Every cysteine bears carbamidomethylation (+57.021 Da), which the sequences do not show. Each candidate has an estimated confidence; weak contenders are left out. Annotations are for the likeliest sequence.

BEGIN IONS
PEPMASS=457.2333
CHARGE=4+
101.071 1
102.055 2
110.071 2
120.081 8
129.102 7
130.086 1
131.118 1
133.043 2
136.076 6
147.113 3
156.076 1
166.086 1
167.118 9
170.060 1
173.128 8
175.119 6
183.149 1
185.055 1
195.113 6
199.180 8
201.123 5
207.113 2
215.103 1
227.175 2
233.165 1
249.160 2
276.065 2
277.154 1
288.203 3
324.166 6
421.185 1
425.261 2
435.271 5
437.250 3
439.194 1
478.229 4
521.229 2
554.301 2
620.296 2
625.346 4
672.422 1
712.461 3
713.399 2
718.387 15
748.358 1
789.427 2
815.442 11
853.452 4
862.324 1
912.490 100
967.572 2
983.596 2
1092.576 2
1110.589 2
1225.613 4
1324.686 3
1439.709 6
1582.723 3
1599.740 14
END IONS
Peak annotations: 102.06 = E immonium; 110.07 = H immonium; 133.04 = C(cam) immonium; 175.12 = y1; 199.18 = a2; 227.18 = b2; 288.20 = y2; 425.26 = y3; 478.23 = b8-H2O++; 554.30 = y4; 625.35 = y5; 853.45 = y7; 1092.58 = y9-H2O; 1110.59 = y9; 1225.61 = y10; 1324.69 = y11; 1439.71 = y12; 1582.72 = y13-NH3; 1599.74 = y13
Best candidate: IICDVDEKDIAEHLR (confident, 99%)
Molecular formula: C77H128N22O27S; Monoisotopic mass: 1824.9040 Da; Precursor mass error: +0.1 ppm; Explained intensity: 24%; Bond coverage: 11 of 14; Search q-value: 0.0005; Order taken from the database: E7-K8, D9-I10

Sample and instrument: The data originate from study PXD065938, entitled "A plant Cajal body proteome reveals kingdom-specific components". The sample is from Nicotiana benthamiana. Conditions of this sample: material: leaf nuclear fractions and isolated Cajal bodies; extract: fluorescence-activated sorted nuclei and particles, crosslink reversed; method: label-free, Orbitrap Exploris 480, top20 HCD; pooled peak list. The proteins underwent trypsin digestion. Fragment m/z values are singly charged equivalents where a charge could be assigned, and as recorded otherwise.